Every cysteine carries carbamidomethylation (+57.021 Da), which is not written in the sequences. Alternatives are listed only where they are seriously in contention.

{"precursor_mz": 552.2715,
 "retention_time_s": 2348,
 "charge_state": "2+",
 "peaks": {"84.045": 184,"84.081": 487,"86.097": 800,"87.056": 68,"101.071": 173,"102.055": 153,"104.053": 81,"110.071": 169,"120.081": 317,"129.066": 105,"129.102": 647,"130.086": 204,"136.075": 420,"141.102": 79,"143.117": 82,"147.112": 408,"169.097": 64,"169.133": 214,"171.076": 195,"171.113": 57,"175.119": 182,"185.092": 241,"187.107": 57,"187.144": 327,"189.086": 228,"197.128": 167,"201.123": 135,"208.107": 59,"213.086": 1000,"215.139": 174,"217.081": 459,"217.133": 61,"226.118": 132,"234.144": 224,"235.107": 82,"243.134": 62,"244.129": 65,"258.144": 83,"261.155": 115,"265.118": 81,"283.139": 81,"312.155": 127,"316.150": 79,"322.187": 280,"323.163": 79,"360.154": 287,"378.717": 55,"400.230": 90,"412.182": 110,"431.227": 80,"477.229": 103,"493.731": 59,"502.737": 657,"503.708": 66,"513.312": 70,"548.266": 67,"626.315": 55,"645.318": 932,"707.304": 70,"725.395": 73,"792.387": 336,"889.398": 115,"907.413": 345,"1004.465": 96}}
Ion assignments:
y1	147.112
y2	234.144
y4	477.229
y5	548.266
y6	645.318
y6 2+	323.163
y7	792.387
y8	907.413
y9	1004.465
y9 2+	502.737
b2	197.128
b3	312.155
y1-H2O	129.102
y1-NH3	130.086
y8-H2O	889.398
y9-H2O 2+	493.731
a2	169.133
int. PAN	283.139
int. PDF	360.154
int. PANE	412.182
Imm-E-H2O	84.045
Imm-K-NH3	84.081
Imm-N	87.056
Imm-E	102.055
Imm-F	120.081
Suggested sequence: VPDFPANESK - secure
PTMs: none
Elemental formula: C49H74N12O17
Theoretical neutral mass: 1102.5295 Da
Error: -0.9 ppm
Cleavages seen: 8 of 9
Protein's organism: Sparus aurata
Neutral mass: 1102.528 Da
Residues whose order the peaks leave open: N7-E8

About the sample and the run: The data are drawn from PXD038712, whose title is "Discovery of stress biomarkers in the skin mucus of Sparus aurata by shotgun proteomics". The sample was prepared from Sparus aurata. Sample details: material: skin mucus; treatment: repeated net-handling. Peptides were produced with trypsin as the protease. Acquisition instrument: Q Exactive.